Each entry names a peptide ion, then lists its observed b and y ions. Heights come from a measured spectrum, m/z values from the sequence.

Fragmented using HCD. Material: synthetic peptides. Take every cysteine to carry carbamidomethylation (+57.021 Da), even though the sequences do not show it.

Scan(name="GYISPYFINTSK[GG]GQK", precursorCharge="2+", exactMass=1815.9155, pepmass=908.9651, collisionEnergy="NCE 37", mass=np.array([1483.754, 1396.722, 1299.669, 1136.606, 989.537, 876.453, 762.410, 698.865, 661.363, 574.331, 421.208, 334.176, 332.193, 275.171, 221.092, 147.113]), h=np.array([13, 40, 27, 60, 66, 100, 53, 5, 58, 59, 20, 30, 43, 6, 75, 12]), ion=["y12+", "y11+", "y10+", "y9+", "y8+", "y7+", "y6+", "y11++", "y5+", "y4+", "b4+", "b3+", "y3+", "y2+", "b2+", "y1+"])

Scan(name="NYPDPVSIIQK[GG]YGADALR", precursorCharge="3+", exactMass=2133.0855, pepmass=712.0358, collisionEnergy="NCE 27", mass=np.array([1448.786, 1361.754, 1248.670, 1135.585, 1007.527, 928.997, 880.471, 822.957, 765.389, 724.896, 681.380, 624.838, 602.326, 568.296, 545.304, 504.267, 474.267, 375.166, 359.240, 288.203, 278.114, 175.119]), h=np.array([4, 2, 8, 8, 7, 100, 8, 42, 14, 5, 1, 4, 17, 2, 2, 4, 2, 2, 4, 1, 17, 3]), ion=["y12+", "y11+", "y10+", "y9+", "y8+", "y16++", "y15++", "y14++", "y7+", "y12++", "y11++", "y10++", "y6+", "y9++", "y5+", "y8++", "y4+", "b3+", "y3+", "y2+", "b2+", "y1+"])

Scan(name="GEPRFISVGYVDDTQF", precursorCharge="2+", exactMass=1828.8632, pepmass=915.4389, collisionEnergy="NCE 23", mass=np.array([1536.733, 1435.685, 1320.658, 1243.584, 1205.631, 1130.500, 1106.563, 1043.468, 944.400, 943.500, 886.928, 886.478, 832.899, 787.410, 768.870, 724.315, 718.346, 700.378, 660.833, 625.246, 603.319, 587.294, 553.785, 510.219, 472.253, 395.193, 294.145, 166.086]), h=np.array([30, 19, 16, 5, 55, 26, 50, 10, 30, 24, 2, 100, 31, 29, 55, 19, 12, 98, 2, 15, 12, 20, 10, 5, 5, 16, 44, 2]), ion=["b14+", "b13+", "b12+", "y11+", "b11+", "y10+", "b10+", "y9+", "y8+", "b9+", "y15++", "b8+", "b15++", "b7+", "b14++", "y6+", "b13++", "b6+", "b12++", "y5+", "b11++", "b5+", "b10++", "y4+", "b9++", "y3+", "y2+", "y1+"])

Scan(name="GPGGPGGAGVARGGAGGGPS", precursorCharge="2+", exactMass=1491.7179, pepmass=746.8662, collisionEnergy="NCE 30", mass=np.array([1338.651, 1290.630, 1281.629, 1233.608, 1224.608, 1176.587, 1127.555, 1119.565, 1070.534, 1048.528, 1013.512, 991.507, 942.475, 934.485, 885.454, 786.385, 778.384, 718.355, 715.348, 707.347, 694.345, 669.829, 645.819, 641.318, 617.308, 612.808, 588.797, 560.286, 559.247, 551.257, 535.771, 502.226, 480.220, 445.204, 423.199, 374.167, 366.177, 317.146, 269.124, 260.124, 212.103, 203.103, 155.081]), h=np.array([34, 23, 8, 8, 38, 5, 23, 14, 32, 4, 26, 3, 69, 9, 14, 39, 3, 39, 15, 7, 10, 11, 15, 43, 11, 100, 5, 5, 8, 16, 2, 3, 12, 4, 19, 8, 13, 4, 37, 15, 13, 50, 18]), ion=["y18+", "b18+", "y17+", "b17+", "y16+", "b16+", "y15+", "b15+", "y14+", "b14+", "y13+", "b13+", "y12+", "b12+", "y11+", "y10+", "b11+", "y19++", "y9+", "b10+", "b19++", "y18++", "b18++", "y17++", "b17++", "y16++", "b16++", "b15++", "y8+", "b8+", "y14++", "y7+", "b7+", "y6+", "b6+", "y5+", "b5+", "y4+", "b4+", "y3+", "b3+", "y2+", "b2+"])

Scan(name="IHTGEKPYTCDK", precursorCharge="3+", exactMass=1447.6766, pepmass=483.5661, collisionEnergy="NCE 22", mass=np.array([783.334, 686.281, 668.304, 666.357, 651.793, 599.774, 549.250, 538.262, 523.218, 463.740, 456.218, 392.171, 352.198, 333.682, 251.150, 147.113]), h=np.array([8, 2, 9, 5, 5, 100, 11, 4, 2, 1, 2, 18, 4, 1, 29, 2]), ion=["y6+", "y5+", "y11++", "b6+", "b11++", "y10++", "y9++", "b5+", "y4+", "b8++", "y7++", "y6++", "b3+", "b6++", "b2+", "y1+"])

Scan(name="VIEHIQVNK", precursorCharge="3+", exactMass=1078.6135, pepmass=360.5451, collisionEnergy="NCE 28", mass=np.array([867.468, 738.426, 720.404, 601.367, 490.780, 488.283, 479.261, 434.238, 369.716, 360.706, 360.224, 261.156, 213.160, 147.113]), h=np.array([11, 34, 15, 53, 72, 37, 5, 43, 100, 2, 24, 32, 9, 28]), ion=["y7+", "y6+", "b6+", "y5+", "y8++", "y4+", "b4+", "y7++", "y6++", "b6++", "y3+", "y2+", "b2+", "y1+"])

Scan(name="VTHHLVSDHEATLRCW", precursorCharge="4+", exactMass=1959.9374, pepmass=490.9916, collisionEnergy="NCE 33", mass=np.array([1373.627, 1274.558, 1187.526, 1072.499, 935.440, 889.453, 812.388, 806.398, 743.859, 735.361, 687.317, 637.783, 634.313, 621.297, 613.799, 594.267, 588.325, 587.614, 586.290, 578.281, 541.928, 536.753, 521.229, 513.759, 496.242, 475.241, 445.230, 409.535, 385.856, 368.184, 365.128, 344.200, 342.842, 338.182, 294.666, 238.124, 205.097, 201.123]), h=np.array([9, 8, 2, 8, 43, 14, 76, 100, 42, 80, 31, 35, 35, 64, 4, 9, 17, 42, 2, 7, 24, 37, 26, 22, 1, 21, 10, 5, 15, 3, 13, 3, 11, 11, 8, 3, 9, 13]), ion=["y11+", "y10+", "y9+", "y8+", "y7+", "b8+", "y13++", "y6+", "y12++", "y5+", "y11++", "y10++", "y4+", "y15+++", "b11++", "y9++", "b5+", "y14+++", "b15+++", "b10++", "y13+++", "y8++", "y3+", "b9++", "y12+++", "b4+", "b8++", "b11+++", "b10+++", "y5++", "y2+", "b6++", "b9+++", "b3+", "b5++", "b4++", "y1+", "b2+"])

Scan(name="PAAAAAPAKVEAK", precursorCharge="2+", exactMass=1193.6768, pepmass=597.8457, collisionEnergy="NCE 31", mass=np.array([1048.579, 1026.594, 977.541, 955.557, 884.520, 848.499, 813.483, 749.430, 742.446, 645.393, 621.336, 574.356, 513.801, 489.274, 478.282, 453.246, 446.261, 442.764, 407.245, 382.208, 371.727, 347.193, 311.171, 240.134, 218.150, 169.097, 147.113]), h=np.array([5, 39, 16, 31, 56, 2, 49, 2, 100, 4, 2, 3, 15, 2, 15, 37, 5, 2, 2, 52, 6, 4, 55, 58, 23, 40, 10]), ion=["b12+", "y11+", "b11+", "y10+", "y9+", "b10+", "y8+", "b9+", "y7+", "y6+", "b8+", "y5+", "y11++", "b11++", "y10++", "b6+", "y4+", "y9++", "y8++", "b5+", "y7++", "y3+", "b4+", "b3+", "y2+", "b2+", "y1+"])

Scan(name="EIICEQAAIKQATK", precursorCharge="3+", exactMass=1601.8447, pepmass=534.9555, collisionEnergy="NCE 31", mass=np.array([1087.611, 958.568, 830.509, 759.472, 688.435, 680.866, 624.324, 575.351, 544.309, 479.788, 447.256, 415.758, 380.240, 319.198, 248.160, 243.134, 147.113]), h=np.array([9, 8, 16, 13, 10, 46, 100, 14, 21, 7, 7, 4, 2, 4, 5, 11, 6]), ion=["y10+", "y9+", "y8+", "y7+", "y6+", "y12++", "y11++", "y5+", "y10++", "y9++", "y4+", "y8++", "y7++", "y3+", "y2+", "b2+", "y1+"])

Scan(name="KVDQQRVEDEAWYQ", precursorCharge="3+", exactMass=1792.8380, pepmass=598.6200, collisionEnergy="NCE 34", mass=np.array([1484.713, 1298.634, 1227.596, 1098.554, 983.527, 854.484, 824.392, 755.416, 742.860, 649.820, 614.302, 549.781, 492.267, 343.198, 310.140, 228.171, 147.076]), h=np.array([2, 12, 4, 4, 1, 1, 4, 2, 13, 38, 21, 17, 3, 4, 33, 1, 100]), ion=["b12+", "b11+", "b10+", "b9+", "b8+", "b7+", "b13++", "b6+", "b12++", "b11++", "b10++", "b9++", "b8++", "b3+", "y2+", "b2+", "y1+"])

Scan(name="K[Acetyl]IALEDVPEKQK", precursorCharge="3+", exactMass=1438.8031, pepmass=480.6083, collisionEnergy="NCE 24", mass=np.array([972.500, 843.457, 811.456, 728.430, 712.388, 635.356, 629.362, 597.361, 578.814, 543.295, 532.309, 486.753, 468.318, 422.232, 403.266, 364.719, 356.697, 355.234, 315.184, 299.184, 284.197, 275.171, 202.137, 147.113]), h=np.array([4, 5, 5, 3, 52, 14, 72, 7, 100, 13, 4, 8, 8, 4, 4, 40, 3, 11, 54, 2, 18, 2, 1, 3]), ion=["y8+", "y7+", "b7+", "y6+", "b6+", "y11++", "y5+", "b5+", "y10++", "y9++", "y4+", "y8++", "b4+", "y7++", "y3+", "y6++", "b6++", "b3+", "y5++", "b5++", "b2+", "y2+", "y3++", "y1+"])

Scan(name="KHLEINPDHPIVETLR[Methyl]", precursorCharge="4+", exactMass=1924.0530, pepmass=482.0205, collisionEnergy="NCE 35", mass=np.array([978.573, 947.495, 841.514, 744.461, 652.852, 631.377, 621.372, 595.830, 547.304, 542.780, 532.309, 508.288, 489.790, 473.265, 421.261, 403.266, 379.245, 302.219, 266.161, 254.648, 189.135, 127.087]), h=np.array([14, 7, 100, 15, 3, 59, 15, 14, 2, 9, 39, 22, 18, 2, 13, 25, 13, 8, 16, 6, 32, 2]), ion=["y8+", "b8+", "y7+", "y6+", "y11++", "y5+", "b5+", "y10++", "y9++", "b9++", "y4+", "b4+", "y8++", "y12+++", "y7++", "y3+", "b3+", "y2+", "b2+", "b4++", "y1+", "b3+++"])

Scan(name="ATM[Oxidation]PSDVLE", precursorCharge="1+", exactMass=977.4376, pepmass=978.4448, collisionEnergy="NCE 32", mass=np.array([831.392, 806.360, 718.308, 659.325, 619.239, 562.272, 504.212, 417.180, 320.127, 261.145, 173.092]), h=np.array([7, 4, 30, 100, 20, 2, 4, 5, 36, 13, 3]), ion=["b8+", "y7+", "b7+", "y6+", "b6+", "y5+", "b5+", "b4+", "b3+", "y2+", "b2+"])

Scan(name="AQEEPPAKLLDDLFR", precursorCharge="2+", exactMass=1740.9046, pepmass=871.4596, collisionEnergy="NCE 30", mass=np.array([1542.816, 1413.774, 1284.731, 1187.678, 1090.625, 1019.588, 771.912, 723.331, 707.390, 642.869, 594.343, 555.241, 458.188, 329.146, 200.103, 175.119]), h=np.array([5, 3, 44, 16, 4, 6, 4, 2, 2, 100, 7, 1, 9, 17, 27, 1]), ion=["y13+", "y12+", "y11+", "y10+", "y9+", "y8+", "y13++", "b7+", "y12++", "y11++", "y10++", "b5+", "b4+", "b3+", "b2+", "y1+"])